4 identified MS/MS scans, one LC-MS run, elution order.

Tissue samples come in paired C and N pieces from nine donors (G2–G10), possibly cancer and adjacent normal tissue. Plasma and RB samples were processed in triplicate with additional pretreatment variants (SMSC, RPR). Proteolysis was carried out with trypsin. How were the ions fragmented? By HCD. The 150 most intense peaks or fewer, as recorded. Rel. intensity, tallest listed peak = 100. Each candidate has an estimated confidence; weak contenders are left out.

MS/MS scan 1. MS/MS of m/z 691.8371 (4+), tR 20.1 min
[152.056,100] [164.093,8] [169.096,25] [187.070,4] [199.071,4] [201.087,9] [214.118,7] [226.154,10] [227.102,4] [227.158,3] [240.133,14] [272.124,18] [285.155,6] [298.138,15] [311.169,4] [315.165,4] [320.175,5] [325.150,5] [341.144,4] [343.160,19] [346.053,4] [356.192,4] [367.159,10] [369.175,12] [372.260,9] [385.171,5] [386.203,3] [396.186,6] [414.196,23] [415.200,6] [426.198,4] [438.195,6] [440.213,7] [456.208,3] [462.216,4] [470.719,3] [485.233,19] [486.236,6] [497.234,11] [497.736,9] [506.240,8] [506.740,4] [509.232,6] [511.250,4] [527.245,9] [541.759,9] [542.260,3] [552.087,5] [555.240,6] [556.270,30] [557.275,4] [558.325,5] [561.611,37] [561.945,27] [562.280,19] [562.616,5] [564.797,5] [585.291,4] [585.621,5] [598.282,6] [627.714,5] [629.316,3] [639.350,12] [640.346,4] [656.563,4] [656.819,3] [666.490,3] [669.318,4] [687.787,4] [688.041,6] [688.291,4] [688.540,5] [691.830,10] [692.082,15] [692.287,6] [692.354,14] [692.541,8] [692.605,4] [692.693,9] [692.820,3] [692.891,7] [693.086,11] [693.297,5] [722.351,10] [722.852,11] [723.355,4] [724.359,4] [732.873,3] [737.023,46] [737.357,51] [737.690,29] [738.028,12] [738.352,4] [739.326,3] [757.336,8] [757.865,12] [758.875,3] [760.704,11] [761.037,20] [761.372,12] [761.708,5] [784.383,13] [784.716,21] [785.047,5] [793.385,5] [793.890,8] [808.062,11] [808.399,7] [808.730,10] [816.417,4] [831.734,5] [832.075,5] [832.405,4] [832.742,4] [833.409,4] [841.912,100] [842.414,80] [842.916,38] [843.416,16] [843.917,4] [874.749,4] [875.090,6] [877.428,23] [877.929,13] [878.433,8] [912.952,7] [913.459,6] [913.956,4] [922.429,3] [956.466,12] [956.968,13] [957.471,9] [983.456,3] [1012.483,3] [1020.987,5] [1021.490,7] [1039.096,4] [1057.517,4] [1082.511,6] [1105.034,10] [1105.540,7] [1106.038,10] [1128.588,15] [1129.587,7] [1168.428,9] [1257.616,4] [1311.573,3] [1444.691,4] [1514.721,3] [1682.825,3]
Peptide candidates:
1. AAEAAAAPAESAAPAAGEEPSKEEGEPKK	0.98
Calculated monoisotopic mass: 2763.3199 Da
Share of listed intensity explained: 73%
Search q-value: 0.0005
Peaks accounted for:
- 169.096: internal AP
- 187.070: internal GE
- 201.087: internal AE
- 214.118: internal AAA
- 226.154: internal PK
- 227.102: internal EP
- 227.158: internal PK M+1
- 240.133: internal AAP
- 272.124: b3
- 285.155: internal AAAA
- 298.138: internal PAE
- 311.169: internal AAAP
- 315.165: a4
- 325.150: b4-H2O
- 343.160: b4
- 369.175: internal APAE
- 372.260: y3
- 385.171: internal PAES
- 386.203: a5
- 396.186: b5-H2O
- 414.196: b5
- 415.200: b5 M+1
- 426.198: internal PAAGE
- 456.208: internal PAESA
- 485.233: b6
- 486.236: b6 M+1
- 527.245: internal PAESAA
- 555.240: internal PAAGEE
- 556.270: b7
- 557.275: b7 M+1
- 558.325: y5
- 561.611: y16+++
- 561.945: y16+++ M+1
- 562.280: y16+++ M+2
- 562.616: y16+++ M+3
- 564.797: y10++
- 585.291: y17+++
- 585.621: y17+++ M+1
- 629.316: y11++
- 722.351: y13++
- 722.852: y13++ M+1
- 723.355: y13++ M+2
- 737.023: y22+++
- 737.357: y22+++ M+1
- 737.690: y22+++ M+2
- 738.028: y22+++ M+3
- 757.865: y14++
- 760.704: y23+++
- 761.037: y23+++ M+1
- 761.372: y23+++ M+2
- 761.708: y23+++ M+3
- 784.383: y24+++
- 784.716: y24+++ M+1
- 785.047: y24+++ M+2
- 793.385: y15++
- 793.890: y15++ M+1
- 808.062: y25+++
- 808.399: y25+++ M+1
- 808.730: y25+++ M+2
- 816.417: y7
- 831.734: y26+++
- 832.075: y26+++ M+1
- 832.405: y26+++ M+2
- 832.742: y26+++ M+3
- 833.409: y16-NH3++
- 841.912: y16++
- 842.414: y16++ M+1
- 842.916: y16++ M+2
- 843.416: y16++ M+3
- 874.749: y27+++
- 875.090: y27+++ M+1
- 877.428: y17++
- 877.929: y17++ M+1
- 878.433: y17++ M+2
- 912.952: y18++
- 913.459: y18++ M+1
- 913.956: y18++ M+2
- 922.429: b11-H2O
- 956.466: y19++
- 956.968: y19++ M+1
- 957.471: y19++ M+2
- 1012.483: y20-NH3++
- 1020.987: y20++
- 1021.490: y20++ M+1
- 1082.511: b13
- 1105.034: y22++
- 1105.540: y22++ M+1
- 1106.038: y22++ M+2
- 1128.588: y10
- 1129.587: y10 M+1
- 1257.616: y11
- 1514.721: y14
- 1682.825: y16

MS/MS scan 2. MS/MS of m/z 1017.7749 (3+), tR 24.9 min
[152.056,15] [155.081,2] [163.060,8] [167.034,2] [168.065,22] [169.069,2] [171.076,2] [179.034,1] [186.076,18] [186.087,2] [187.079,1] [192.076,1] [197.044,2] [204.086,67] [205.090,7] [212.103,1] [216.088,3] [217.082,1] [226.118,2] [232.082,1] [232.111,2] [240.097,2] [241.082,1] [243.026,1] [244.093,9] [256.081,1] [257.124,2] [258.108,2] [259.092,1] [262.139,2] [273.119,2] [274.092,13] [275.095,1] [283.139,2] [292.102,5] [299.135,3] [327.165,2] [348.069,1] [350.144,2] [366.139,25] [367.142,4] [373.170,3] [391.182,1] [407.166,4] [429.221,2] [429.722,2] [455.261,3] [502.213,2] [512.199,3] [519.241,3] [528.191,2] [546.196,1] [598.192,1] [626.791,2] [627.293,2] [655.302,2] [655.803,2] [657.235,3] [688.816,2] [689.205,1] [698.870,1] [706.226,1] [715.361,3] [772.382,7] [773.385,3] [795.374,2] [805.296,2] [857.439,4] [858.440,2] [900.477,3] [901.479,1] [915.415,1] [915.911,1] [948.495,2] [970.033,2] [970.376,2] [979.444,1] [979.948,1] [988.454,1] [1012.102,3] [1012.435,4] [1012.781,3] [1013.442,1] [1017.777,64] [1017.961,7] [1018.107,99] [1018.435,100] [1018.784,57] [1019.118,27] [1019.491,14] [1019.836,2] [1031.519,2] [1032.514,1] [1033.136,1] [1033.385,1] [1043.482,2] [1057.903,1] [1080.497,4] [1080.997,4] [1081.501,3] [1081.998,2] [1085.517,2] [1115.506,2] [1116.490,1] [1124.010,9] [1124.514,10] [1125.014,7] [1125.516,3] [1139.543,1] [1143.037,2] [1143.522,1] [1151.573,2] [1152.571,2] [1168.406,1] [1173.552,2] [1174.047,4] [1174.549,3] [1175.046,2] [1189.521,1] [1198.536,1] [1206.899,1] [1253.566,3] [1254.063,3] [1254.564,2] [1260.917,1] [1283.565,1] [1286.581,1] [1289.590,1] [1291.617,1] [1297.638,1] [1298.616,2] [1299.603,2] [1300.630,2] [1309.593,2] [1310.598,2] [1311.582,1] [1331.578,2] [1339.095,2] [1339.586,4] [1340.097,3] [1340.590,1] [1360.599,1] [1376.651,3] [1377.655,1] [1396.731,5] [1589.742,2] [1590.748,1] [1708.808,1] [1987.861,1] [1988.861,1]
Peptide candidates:
1. AGDMGNC(+57.02)VSGQQQEGGVSEEMKGPVQEDK	0.99
Calculated monoisotopic mass: 3050.3016 Da
Share of listed intensity explained: 48%
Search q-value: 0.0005
Peaks accounted for:
- 244.093: b3
- 262.139: y2
- 273.119: internal SGQ
- 373.170: y3-H2O
- 391.182: y3
- 502.213: y4-NH3
- 519.241: y4
- 528.191: b6-H2O
- 546.196: b6
- 688.816: y12++
- 689.205: b7-NH3
- 706.226: b7
- 715.361: y6
- 772.382: y7
- 773.385: y7 M+1
- 795.374: y15++
- 805.296: b8
- 900.477: y8
- 901.479: y8 M+1
- 915.415: y17-NH3++
- 915.911: y17-NH3++ M+1
- 979.444: y18-NH3++
- 979.948: y18-NH3++ M+1
- 1012.102: p-NH3+++
- 1012.435: p-NH3+++ M+1
- 1017.777: p+++
- 1018.107: p+++ M+1
- 1018.435: p+++ M+2
- 1031.519: y9
- 1032.514: y9 M+1
- 1043.482: y19-NH3++
- 1080.497: y20++
- 1080.997: y20++ M+1
- 1081.501: y20++ M+2
- 1081.998: y20++ M+3
- 1115.506: y21-NH3++
- 1124.010: y21++
- 1124.514: y21++ M+1
- 1125.014: y21++ M+2
- 1125.516: y21++ M+3
- 1173.552: y22++
- 1174.047: y22++ M+1
- 1174.549: y22++ M+2
- 1175.046: y22++ M+3
- 1253.566: y23++
- 1254.063: y23++ M+1
- 1254.564: y23++ M+2
- 1339.095: y25++
- 1339.586: y25++ M+1
- 1340.097: y25++ M+2
- 1340.590: y25++ M+3
- 1589.742: y15
- 1590.748: y15 M+1

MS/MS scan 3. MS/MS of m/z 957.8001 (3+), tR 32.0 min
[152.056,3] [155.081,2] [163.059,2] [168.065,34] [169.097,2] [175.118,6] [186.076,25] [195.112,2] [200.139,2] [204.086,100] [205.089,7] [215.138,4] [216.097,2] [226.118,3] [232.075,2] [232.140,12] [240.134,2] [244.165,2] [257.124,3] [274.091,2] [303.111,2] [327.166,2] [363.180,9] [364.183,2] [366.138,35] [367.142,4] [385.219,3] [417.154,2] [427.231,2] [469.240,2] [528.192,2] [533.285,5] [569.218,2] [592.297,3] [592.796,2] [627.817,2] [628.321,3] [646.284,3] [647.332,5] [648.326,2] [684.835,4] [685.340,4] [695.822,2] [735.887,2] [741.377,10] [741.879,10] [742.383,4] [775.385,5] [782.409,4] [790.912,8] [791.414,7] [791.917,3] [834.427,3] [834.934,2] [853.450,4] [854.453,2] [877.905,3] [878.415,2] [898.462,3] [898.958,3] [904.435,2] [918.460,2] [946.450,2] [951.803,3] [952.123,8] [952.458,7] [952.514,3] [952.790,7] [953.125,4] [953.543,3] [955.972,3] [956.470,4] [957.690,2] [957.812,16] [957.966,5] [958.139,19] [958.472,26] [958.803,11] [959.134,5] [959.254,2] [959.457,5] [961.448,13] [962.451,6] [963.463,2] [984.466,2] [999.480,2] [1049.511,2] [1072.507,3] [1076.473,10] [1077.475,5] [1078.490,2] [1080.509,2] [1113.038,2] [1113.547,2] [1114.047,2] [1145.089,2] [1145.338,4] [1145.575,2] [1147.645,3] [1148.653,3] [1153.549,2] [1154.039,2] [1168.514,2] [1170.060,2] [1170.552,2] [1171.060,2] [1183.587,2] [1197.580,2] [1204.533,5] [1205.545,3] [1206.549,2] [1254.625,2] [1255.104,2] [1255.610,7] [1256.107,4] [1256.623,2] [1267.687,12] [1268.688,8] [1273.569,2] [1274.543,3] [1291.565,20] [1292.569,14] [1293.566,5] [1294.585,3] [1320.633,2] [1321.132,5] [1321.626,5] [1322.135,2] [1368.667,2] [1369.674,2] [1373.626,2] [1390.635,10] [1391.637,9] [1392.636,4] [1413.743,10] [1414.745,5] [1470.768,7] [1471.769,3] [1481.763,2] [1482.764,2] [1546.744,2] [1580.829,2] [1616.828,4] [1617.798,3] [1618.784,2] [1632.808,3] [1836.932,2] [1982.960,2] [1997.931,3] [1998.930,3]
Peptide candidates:
1. KQQPTQAAVC(+57.02)AANIVSQDGEQNGLMGR	0.99
Calculated monoisotopic mass: 2870.3763 Da
Share of listed intensity explained: 43%
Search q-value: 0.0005
Peaks accounted for:
- 175.118: y1
- 232.140: y2
- 240.134: b2-NH3
- 257.124: internal AAN
- 303.111: internal C(+57.02)AA
- 327.166: internal QPT
- 363.180: y3
- 364.183: y3 M+1
- 385.219: b3
- 417.154: internal C(+57.02)AAN
- 427.231: b8++
- 469.240: internal PTQAA
- 533.285: y5
- 592.297: b11++
- 592.796: b11++ M+1
- 627.817: b12++
- 628.321: b12++ M+1
- 646.284: y12++
- 647.332: y6
- 684.835: b13++
- 685.340: b13++ M+1
- 695.822: y13++
- 741.377: b14++
- 741.879: b14++ M+1
- 742.383: b14++ M+2
- 775.385: y7
- 782.409: b7
- 790.912: b15++
- 791.414: b15++ M+1
- 791.917: b15++ M+2
- 834.427: b16++
- 834.934: b16++ M+1
- 853.450: b8
- 854.453: b8 M+1
- 898.462: b17++
- 898.958: b17++ M+1
- 904.435: y8
- 951.803: p-H2O+++
- 952.123: p-NH3+++
- 952.458: p-NH3+++ M+1
- 952.514: b9
- 952.790: p-NH3+++ M+2
- 953.125: p-NH3+++ M+3
- 955.972: b18++
- 956.470: b18++ M+1
- 961.448: y9
- 962.451: y9 M+1
- 1076.473: y10
- 1077.475: y10 M+1
- 1170.060: b22++
- 1170.552: b22++ M+1
- 1171.060: b22++ M+2
- 1183.587: b11
- 1204.533: y11
- 1205.545: y11 M+1
- 1206.549: y11 M+2
- 1254.625: b12
- 1255.104: b24++
- 1255.610: b24++ M+1
- 1256.107: b24++ M+2
- 1274.543: y12-NH3
- 1291.565: y12
- 1292.569: y12 M+1
- 1293.566: y12 M+2
- 1320.633: b25++
- 1321.132: b25++ M+1
- 1321.626: b25++ M+2
- 1322.135: b25++ M+3
- 1368.667: b13
- 1369.674: b13 M+1
- 1390.635: y13
- 1391.637: y13 M+1
- 1392.636: y13 M+2
- 1481.763: b14
- 1482.764: b14 M+1
- 1580.829: b15

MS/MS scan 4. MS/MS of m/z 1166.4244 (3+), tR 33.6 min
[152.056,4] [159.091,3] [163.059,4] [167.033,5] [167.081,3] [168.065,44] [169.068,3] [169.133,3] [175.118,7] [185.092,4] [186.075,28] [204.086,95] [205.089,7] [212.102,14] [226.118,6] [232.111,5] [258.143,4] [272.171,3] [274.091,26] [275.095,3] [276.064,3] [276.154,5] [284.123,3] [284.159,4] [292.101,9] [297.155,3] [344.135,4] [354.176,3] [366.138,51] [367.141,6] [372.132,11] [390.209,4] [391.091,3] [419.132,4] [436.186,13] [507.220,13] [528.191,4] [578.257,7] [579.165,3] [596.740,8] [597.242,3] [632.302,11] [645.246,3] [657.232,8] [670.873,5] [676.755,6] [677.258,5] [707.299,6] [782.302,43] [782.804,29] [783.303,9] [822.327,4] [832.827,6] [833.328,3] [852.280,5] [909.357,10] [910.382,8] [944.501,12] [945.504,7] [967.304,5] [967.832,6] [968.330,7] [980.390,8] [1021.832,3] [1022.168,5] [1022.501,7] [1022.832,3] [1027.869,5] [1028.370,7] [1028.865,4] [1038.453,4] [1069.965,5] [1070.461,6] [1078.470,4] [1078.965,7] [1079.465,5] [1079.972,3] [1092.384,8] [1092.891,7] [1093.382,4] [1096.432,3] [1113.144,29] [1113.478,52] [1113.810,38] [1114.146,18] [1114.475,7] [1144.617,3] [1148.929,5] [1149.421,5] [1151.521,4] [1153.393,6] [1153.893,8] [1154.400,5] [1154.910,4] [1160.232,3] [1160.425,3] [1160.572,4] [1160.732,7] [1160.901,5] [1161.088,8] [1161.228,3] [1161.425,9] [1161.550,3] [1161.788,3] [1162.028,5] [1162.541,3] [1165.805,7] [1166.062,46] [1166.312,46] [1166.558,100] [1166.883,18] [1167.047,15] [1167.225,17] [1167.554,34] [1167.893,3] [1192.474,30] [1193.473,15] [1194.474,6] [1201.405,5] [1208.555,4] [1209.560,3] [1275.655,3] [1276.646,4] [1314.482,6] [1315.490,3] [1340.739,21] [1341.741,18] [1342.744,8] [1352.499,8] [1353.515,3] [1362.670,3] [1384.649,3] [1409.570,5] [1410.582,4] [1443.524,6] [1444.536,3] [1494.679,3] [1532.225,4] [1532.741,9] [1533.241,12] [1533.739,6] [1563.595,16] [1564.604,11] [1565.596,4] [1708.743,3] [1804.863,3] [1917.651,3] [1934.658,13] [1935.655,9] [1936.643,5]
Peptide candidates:
1. C(+57.02)SNGC(+57.02)C(+57.02)IDSFLEC(+57.02)DDTPNC(+57.02)PDASDEAAC(+57.02)EK	0.99
Calculated monoisotopic mass: 3496.2564 Da
Share of listed intensity explained: 26%
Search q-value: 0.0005
Peaks accounted for:
- 258.143: y2-H2O
- 276.154: y2
- 284.123: internal PDA
- 372.132: internal PNC(+57.02)
- 391.091: internal C(+57.02)DD
- 419.132: b4
- 436.186: y3
- 507.220: y4
- 578.257: y5
- 579.165: b5
- 596.740: y11++
- 597.242: y11++ M+1
- 676.755: y12++
- 677.258: y12++ M+1
- 707.299: y6
- 782.302: y14++
- 782.804: y14++ M+1
- 783.303: y14++ M+2
- 822.327: y7
- 832.827: y15++
- 833.328: y15++ M+1
- 852.280: b7
- 909.357: y8
- 967.304: b8
- 980.390: y9
- 1027.869: y18++
- 1028.370: y18++ M+1
- 1028.865: y18++ M+2
- 1092.384: y19++
- 1092.891: y19++ M+1
- 1148.929: y20++
- 1149.421: y20++ M+1
- 1160.425: p-H2O+++
- 1192.474: y11
- 1193.473: y11 M+1
- 1194.474: y11 M+2
- 1201.405: b10
- 1314.482: b11
- 1315.490: b11 M+1
- 1352.499: y12
- 1443.524: b12
- 1444.536: b12 M+1
- 1563.595: y14
- 1564.604: y14 M+1
- 1565.596: y14 M+2
- 1934.658: b16
- 1935.655: b16 M+1
- 1936.643: b16 M+2